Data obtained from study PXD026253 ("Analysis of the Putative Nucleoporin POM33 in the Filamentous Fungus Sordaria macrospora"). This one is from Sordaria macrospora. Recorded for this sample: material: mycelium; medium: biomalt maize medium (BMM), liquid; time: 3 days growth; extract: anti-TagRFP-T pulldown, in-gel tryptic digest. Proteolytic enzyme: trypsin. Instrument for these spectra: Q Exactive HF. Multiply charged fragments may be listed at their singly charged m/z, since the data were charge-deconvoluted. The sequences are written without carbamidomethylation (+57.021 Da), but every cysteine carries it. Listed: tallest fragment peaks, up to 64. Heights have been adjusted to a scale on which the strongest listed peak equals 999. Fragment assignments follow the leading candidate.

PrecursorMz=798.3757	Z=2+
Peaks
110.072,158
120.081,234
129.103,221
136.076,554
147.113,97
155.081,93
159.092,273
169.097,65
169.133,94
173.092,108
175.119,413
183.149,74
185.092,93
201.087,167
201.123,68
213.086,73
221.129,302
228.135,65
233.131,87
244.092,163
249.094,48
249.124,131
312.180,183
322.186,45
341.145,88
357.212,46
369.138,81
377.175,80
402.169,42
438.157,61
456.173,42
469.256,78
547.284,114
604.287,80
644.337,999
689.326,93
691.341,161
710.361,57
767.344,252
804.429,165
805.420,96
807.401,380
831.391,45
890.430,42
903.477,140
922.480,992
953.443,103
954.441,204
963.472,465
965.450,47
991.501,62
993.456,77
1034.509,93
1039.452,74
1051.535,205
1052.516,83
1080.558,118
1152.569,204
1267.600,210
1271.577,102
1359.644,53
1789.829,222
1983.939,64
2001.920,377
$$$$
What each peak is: {"y7": 922.480, "y1": 175.119, "immonium F": 120.081, "y10": 1267.600, "y9": 1152.569, "b2": 201.087, "a2": 173.092, "y11-H2O 2+": 689.326, "internal EPN": 341.145, "y3": 469.256, "y2": 322.186}
Suggested sequence: AEQDTEPNELFFR
Confidence: fairly confident, 90%
Calculated monoisotopic mass: 1594.7264 Da | Mass error: +6.6 ppm | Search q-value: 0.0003 | Protein match: aromatic-amino-acid transaminase (SMACR_04612, A0A8S9A1H6) | Residues: 518-530